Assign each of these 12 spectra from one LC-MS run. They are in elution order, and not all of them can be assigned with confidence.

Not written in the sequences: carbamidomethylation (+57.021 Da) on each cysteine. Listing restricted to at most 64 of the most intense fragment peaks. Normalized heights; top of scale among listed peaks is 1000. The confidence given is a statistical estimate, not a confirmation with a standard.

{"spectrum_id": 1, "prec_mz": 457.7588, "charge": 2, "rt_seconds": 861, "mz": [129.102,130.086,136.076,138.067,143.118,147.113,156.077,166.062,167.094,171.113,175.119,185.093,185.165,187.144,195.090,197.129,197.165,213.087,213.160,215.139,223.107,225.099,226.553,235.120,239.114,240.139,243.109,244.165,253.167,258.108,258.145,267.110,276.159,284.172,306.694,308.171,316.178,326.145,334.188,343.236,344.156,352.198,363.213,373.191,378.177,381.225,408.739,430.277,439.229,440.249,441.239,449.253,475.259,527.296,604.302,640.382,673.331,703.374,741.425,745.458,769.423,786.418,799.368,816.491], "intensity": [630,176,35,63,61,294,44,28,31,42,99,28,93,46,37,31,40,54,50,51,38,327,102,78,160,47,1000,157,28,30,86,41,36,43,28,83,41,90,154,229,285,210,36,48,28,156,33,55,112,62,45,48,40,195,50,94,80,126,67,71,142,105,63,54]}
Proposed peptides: {"KYEHLPK": "25%"}
Peak labels:
* 147.113 = y1
* 244.165 = y2
* 786.418 = y6
* 129.102 = y1-H2O
* 130.086 = y1-NH3
* 449.253 = precursor-NH3 2+
* 136.076 = immonium Y

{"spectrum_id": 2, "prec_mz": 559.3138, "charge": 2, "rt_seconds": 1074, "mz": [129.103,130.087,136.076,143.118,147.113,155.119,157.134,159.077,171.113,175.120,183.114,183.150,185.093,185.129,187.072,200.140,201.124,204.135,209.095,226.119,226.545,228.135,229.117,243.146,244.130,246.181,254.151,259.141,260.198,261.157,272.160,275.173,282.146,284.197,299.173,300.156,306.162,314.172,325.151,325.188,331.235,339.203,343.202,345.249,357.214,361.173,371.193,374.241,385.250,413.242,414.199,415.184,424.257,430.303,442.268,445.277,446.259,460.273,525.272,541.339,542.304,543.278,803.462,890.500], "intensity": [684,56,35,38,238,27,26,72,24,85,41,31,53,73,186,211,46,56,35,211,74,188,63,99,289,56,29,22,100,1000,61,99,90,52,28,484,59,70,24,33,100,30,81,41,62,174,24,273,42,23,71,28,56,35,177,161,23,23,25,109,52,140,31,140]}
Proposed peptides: no confident match

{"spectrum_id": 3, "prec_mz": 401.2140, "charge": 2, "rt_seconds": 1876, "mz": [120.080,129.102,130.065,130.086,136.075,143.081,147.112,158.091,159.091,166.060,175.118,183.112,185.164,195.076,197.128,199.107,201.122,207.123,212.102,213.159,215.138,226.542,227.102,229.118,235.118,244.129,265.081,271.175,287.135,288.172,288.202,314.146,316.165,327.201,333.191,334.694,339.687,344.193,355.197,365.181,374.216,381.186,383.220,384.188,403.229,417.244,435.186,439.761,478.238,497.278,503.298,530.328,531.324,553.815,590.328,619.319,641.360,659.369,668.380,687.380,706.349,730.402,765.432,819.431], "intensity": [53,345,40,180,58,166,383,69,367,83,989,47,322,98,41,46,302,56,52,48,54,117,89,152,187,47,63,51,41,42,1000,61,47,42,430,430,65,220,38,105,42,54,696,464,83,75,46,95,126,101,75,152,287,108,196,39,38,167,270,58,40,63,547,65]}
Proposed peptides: {"NPSGIWK": "80%"}
Peak labels:
* 147.112 = y1
* 333.191 = y2
* 503.298 = y4
* 590.328 = y5
* 687.380 = y6
* 344.193 = y6 2+
* 212.102 = b2
* 129.102 = y1-H2O
* 130.086 = y1-NH3
* 316.165 = y2-NH3
* 195.076 = b2-NH3
* 159.091 = immonium W
Another precursor seems to contribute: AAELEIR/2 at m/z 401.23, with b2 143.081, y1 175.118, y2 288.202, y3 417.244, y4 530.328, y5 659.369, y6 730.402

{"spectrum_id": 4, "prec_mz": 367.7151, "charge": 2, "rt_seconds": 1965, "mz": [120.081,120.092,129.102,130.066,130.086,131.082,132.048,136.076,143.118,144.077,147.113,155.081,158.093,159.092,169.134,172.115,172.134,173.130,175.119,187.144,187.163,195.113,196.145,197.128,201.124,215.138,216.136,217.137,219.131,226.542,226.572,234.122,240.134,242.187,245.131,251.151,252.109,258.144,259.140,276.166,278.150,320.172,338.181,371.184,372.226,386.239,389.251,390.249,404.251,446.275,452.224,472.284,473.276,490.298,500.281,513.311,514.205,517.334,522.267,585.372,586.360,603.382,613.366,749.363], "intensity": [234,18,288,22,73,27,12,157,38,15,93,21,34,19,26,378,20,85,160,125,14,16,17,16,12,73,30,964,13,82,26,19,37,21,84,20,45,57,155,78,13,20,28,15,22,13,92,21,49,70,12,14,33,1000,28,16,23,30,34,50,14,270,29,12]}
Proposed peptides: no reliable match

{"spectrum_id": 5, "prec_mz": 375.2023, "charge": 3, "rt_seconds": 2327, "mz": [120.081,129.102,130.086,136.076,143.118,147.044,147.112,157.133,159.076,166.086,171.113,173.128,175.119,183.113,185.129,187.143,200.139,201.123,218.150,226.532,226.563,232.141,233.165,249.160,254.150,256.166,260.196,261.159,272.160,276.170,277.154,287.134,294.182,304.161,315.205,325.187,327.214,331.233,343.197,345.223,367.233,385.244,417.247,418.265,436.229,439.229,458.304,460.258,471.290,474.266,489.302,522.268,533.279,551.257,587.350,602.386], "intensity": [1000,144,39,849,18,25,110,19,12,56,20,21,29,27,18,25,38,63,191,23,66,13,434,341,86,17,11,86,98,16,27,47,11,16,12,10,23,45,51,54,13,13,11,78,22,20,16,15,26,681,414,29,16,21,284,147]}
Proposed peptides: unidentified

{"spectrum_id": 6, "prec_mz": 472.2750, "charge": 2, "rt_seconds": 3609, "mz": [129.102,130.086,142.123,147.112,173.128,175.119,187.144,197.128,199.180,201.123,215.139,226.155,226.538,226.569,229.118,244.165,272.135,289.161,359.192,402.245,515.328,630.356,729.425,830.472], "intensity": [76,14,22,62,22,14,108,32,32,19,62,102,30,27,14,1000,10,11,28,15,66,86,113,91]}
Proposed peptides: no confident match

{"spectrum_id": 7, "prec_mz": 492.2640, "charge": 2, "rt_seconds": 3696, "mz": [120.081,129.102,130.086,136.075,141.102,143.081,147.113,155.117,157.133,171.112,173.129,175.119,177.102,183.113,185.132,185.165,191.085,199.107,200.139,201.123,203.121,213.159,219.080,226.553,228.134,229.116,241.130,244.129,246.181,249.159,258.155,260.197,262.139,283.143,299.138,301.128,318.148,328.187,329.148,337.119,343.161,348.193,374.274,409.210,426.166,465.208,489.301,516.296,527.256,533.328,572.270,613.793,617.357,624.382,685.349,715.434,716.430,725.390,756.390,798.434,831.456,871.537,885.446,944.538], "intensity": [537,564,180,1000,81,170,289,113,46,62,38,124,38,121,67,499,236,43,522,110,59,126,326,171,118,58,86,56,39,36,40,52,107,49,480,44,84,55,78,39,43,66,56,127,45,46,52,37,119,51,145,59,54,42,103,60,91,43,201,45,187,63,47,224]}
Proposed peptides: {"NIAIYFDK": "95%"}
Modified residues: none; Share of listed intensity explained: 45%; Bond coverage: 6 of 7
Peak labels:
* 147.113 = y1
* 262.139 = y2
* 409.210 = y3
* 572.270 = y4
* 685.349 = y5
* 756.390 = y6
* 228.134 = b2
* 129.102 = y1-H2O
* 130.086 = y1-NH3
* 244.129 = y2-H2O
* 200.139 = a2
* 348.193 = int AIY
* 426.166 = int YFD
* 120.081 = immonium F
* 136.075 = immonium Y
Another precursor seems to contribute: VLSMVLDVQDKVK/3 at m/z 491.95, with b2 213.159, y2 246.181, y3 374.274, y4 489.301, y5 617.357, y6 716.430, y7 831.456, y8 944.538

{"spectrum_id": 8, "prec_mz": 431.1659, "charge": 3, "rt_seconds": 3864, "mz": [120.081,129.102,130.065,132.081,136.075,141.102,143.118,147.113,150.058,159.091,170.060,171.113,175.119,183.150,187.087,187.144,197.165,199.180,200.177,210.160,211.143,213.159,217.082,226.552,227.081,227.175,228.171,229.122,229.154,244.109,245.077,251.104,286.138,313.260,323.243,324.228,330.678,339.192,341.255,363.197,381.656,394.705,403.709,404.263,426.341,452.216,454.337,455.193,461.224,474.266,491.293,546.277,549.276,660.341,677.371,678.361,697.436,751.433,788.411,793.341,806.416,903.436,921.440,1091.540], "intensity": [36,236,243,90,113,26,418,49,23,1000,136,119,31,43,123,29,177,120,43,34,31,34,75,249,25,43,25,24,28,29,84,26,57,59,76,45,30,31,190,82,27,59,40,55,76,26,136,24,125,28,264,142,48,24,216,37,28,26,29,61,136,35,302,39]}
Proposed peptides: no reliable match

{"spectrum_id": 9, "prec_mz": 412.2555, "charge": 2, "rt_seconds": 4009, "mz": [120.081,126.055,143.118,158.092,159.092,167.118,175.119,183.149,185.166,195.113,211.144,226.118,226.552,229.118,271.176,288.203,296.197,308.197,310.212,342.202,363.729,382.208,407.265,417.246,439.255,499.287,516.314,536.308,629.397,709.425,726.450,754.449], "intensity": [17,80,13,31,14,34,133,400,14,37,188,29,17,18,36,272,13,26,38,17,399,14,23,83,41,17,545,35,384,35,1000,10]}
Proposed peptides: {"[Gln->pyro-Glu]-QLLTPLR": "40%"}
Peak labels:
* 175.119 = y1
* 288.203 = y2
* 439.255 = b4
* 536.308 = b5
* 158.092 = y1-NH3
* 271.176 = y2-NH3
* 310.212 = a3

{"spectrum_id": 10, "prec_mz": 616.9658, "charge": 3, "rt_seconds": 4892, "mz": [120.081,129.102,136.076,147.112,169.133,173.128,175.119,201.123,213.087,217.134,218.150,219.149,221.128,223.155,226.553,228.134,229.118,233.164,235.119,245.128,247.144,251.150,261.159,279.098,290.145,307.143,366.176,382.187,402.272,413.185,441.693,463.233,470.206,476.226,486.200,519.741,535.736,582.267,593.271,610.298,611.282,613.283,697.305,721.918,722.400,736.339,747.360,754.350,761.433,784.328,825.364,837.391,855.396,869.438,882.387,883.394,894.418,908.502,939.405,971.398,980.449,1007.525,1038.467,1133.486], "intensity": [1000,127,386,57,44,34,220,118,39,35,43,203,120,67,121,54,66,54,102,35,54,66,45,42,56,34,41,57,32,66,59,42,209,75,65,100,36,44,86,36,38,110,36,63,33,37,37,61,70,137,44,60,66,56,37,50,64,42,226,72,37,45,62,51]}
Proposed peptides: {"TTIKDYFPVSDFEMR": "90%"}
Modified residues: none; Share of listed intensity explained: 34%; Bond coverage: 5 of 14
Peak labels:
* 175.119 = y1
* 582.267 = y4
* 784.328 = y6
* 883.394 = y7
* 980.449 = y8
* 869.438 = b7
* 120.081 = immonium F
* 136.076 = immonium Y

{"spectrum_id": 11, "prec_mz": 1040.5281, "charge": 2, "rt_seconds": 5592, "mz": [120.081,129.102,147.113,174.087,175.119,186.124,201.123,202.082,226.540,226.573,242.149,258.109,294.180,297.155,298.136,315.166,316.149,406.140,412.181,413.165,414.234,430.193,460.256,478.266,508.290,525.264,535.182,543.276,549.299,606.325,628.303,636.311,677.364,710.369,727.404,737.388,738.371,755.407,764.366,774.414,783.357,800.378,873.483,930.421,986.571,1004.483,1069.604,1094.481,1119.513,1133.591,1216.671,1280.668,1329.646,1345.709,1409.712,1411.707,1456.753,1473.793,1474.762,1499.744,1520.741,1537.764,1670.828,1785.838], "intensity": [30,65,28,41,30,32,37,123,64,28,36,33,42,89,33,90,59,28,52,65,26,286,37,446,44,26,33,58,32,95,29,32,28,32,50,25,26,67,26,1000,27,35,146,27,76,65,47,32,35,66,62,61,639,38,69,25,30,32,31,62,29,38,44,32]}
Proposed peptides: no reliable match

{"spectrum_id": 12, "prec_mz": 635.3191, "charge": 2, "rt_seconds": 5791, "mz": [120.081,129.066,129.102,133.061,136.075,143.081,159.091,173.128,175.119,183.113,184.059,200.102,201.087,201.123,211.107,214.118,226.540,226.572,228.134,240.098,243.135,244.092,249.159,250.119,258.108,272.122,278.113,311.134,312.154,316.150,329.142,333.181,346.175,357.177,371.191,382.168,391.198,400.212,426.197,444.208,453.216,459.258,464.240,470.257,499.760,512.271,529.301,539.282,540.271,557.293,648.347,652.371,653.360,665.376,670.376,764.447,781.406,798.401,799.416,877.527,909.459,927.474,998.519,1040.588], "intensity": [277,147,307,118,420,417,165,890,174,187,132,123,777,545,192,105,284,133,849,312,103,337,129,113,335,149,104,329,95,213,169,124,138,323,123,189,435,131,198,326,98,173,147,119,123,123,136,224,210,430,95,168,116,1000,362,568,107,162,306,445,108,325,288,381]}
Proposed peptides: none found
Several fragments fit a peptide of similar m/z: LNYIVPFFVR/2 at m/z 634.36, with y1 175.119, b2 228.134, b3 391.198, y5 665.376, y6 764.447, y7 877.527, y8 1040.588

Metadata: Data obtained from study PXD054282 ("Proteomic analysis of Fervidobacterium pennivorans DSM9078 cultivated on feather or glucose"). Sample organism: Fervidobacterium pennivorans DSM 9078. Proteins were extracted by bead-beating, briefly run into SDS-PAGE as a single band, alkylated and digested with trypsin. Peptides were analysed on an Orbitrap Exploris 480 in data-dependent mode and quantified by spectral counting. Recorded for this sample: strain: DSM 9078; genome: CP003260. Digestion enzyme: trypsin. Instrument for these spectra: Orbitrap Exploris 480.